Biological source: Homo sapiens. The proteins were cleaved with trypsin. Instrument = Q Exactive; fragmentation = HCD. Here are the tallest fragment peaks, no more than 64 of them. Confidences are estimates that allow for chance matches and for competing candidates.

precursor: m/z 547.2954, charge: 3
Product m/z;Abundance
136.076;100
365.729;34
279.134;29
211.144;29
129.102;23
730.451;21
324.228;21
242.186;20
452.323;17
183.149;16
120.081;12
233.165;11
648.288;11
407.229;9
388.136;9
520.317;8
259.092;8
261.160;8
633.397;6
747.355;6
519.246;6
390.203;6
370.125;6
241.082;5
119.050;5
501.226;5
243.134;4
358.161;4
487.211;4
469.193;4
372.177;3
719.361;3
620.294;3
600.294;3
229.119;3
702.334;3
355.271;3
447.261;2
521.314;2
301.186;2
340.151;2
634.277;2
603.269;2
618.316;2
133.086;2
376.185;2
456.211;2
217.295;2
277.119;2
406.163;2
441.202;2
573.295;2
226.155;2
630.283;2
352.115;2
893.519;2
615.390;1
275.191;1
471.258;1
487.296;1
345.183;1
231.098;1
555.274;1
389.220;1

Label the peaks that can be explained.
279.134 → y2
407.229 → y3
520.317 → y4
633.397 → y5
730.451 → y6
365.729 → y6²⁺
893.519 → y7
447.261 → y7²⁺
261.160 → b2
390.203 → b3
519.246 → b4
648.288 → b5
747.355 → b6
389.220 → y3-H2O
630.283 → b5-H2O
233.165 → a2
620.294 → a5
719.361 → a6
183.149 → int(PL-CO)
211.144 → int(PL)
226.155 → int(KP)
229.119 → int(EV)
231.098 → int(EE-CO)
241.082 → int(EE-H2O)
242.186 → int(LK)
243.134 → int(LE)
259.092 → int(EE)
324.228 → int(PLL)
340.151 → int(EEV-H2O)
355.271 → int(LLK)
358.161 → int(EEV)
370.125 → int(EEE-H2O)
372.177 → int(LEE)
388.136 → int(EEE)
452.323 → int(PLLK)
487.296 → int(YPLL)
120.081 → imm(F)
136.076 → imm(Y)

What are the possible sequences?
1. FLEEEVYPLLKPY, probability 99%

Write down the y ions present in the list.
y2, y3, y4, y5, y6 and y7.

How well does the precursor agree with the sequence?
From the calculated m/z, 547.2921, an error of +6.0 ppm follows.

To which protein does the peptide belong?
Adenylosuccinate lyase (ADSL, P30566), residues 460 to 472.